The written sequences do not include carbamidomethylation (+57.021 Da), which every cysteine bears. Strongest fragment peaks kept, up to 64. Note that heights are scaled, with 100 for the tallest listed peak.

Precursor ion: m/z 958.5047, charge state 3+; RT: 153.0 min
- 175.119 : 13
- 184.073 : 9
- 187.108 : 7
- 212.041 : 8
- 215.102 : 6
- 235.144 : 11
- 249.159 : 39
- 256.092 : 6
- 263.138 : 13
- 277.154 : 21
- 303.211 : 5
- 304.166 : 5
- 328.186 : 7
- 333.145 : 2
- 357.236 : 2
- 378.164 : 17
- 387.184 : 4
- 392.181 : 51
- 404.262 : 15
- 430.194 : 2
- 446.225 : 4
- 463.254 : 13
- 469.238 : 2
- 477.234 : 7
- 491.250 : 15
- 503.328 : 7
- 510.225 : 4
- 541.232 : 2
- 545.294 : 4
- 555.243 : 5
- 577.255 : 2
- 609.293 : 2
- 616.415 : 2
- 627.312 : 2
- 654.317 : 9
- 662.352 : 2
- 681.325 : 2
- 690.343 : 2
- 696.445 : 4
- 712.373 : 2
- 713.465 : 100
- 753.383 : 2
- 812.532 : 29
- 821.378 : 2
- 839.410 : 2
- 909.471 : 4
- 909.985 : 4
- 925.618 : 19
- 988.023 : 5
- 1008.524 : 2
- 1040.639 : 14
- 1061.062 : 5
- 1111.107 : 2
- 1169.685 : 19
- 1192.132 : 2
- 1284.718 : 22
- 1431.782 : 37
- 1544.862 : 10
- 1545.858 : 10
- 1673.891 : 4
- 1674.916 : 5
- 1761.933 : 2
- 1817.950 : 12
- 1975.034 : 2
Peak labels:
  175.119 y(1)
  303.211 y(2)
  404.262 y(3)
  503.328 y(4)
  616.415 y(5)
  713.465 y(6)
  357.236 y(6)^2
  812.532 y(7)
  925.618 y(8)
  1040.639 y(9)
  1169.685 y(10)
  1284.718 y(11)
  1431.782 y(12)
  1544.862 y(13)
  1673.891 y(14)
  1817.950 y(16)
  1061.062 y(19)^2
  1192.132 y(21)^2
  277.154 b(2)
  392.181 b(3)
  491.250 b(4)
  654.317 b(5)
  753.383 b(6)
  696.445 y(6)-17
  249.159 a(2)
  463.254 a(4)
  187.108 internal DV-28
  215.102 internal DV
  235.144 internal VY-28
  263.138 internal VY
  304.166 internal VFG
  328.186 internal LDV
  378.164 internal DVY
  387.184 internal GSEI
  477.234 internal DVYV
  1545.858 y(13)+i
Sequences that fit: {"YLDVYVFGVGSEIFDEDIVPLVTKR": 0.99}
Modified residues: none | Error: +0.8 ppm | Cleavages seen: 20 of 24 | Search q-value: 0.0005 | Protein's organism: Salmo salar

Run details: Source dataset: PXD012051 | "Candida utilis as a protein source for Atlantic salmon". Sample origin: Salmo salar. The sample: material: blood plasma. The peptides result from digestion with trypsin. Instrument of acquisition: Q Exactive.